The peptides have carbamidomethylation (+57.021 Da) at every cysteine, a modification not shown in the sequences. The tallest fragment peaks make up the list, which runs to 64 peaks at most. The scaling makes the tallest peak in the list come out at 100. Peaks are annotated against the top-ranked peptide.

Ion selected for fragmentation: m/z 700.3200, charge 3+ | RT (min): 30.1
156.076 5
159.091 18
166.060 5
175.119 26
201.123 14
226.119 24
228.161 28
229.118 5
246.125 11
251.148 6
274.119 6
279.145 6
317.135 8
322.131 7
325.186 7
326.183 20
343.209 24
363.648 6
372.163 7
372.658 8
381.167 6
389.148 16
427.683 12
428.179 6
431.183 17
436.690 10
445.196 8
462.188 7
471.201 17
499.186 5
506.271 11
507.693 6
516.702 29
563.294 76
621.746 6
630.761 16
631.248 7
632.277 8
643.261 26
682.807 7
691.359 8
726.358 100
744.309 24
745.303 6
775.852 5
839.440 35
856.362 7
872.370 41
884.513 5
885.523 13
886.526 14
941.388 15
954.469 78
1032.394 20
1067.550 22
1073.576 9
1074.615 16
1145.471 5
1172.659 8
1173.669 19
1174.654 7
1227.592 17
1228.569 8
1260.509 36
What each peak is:
175.12 y1+
343.21 y3+
506.27 y4+
563.29 y5+
726.36 y6+
839.44 y7+
954.47 y8+
1067.55 y9+
1227.59 y10+
317.14 b2+
431.18 b3+
643.26 b5+
322.13 b5++
744.31 b6+
372.66 b6++
872.37 b7+
436.69 b7++
1032.39 b8+
516.70 b8++
1145.47 b9+
1260.51 b10+
630.76 b10++
326.18 y3-NH3+
363.65 b6-H2O++
427.68 b7-H2O++
428.18 b7-NH3++
507.69 b8-H2O++
621.75 b10-H2O++
201.12 internal ID-CO
229.12 internal ID
389.15 internal CID
Top candidate: CRNPDTQCIDIYGYPAR 99%
Mods: only the fixed ones
Formula: C88H135N27O29S2
Calculated mass: 2097.9360 Da
Intensity explained: 69%
Cleavages seen: 13 of 16
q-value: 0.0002
Stretches of unproven order: C1-R2, P4-D5, P15-A16

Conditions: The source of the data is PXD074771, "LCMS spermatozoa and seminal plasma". This one is from Equus caballus. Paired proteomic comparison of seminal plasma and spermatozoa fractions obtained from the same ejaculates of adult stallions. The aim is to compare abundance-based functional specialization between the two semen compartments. Sample conditions: material: seminal plasma. Digestion was done with trypsin. Data were collected with HCD fragmentation on Q Exactive HF.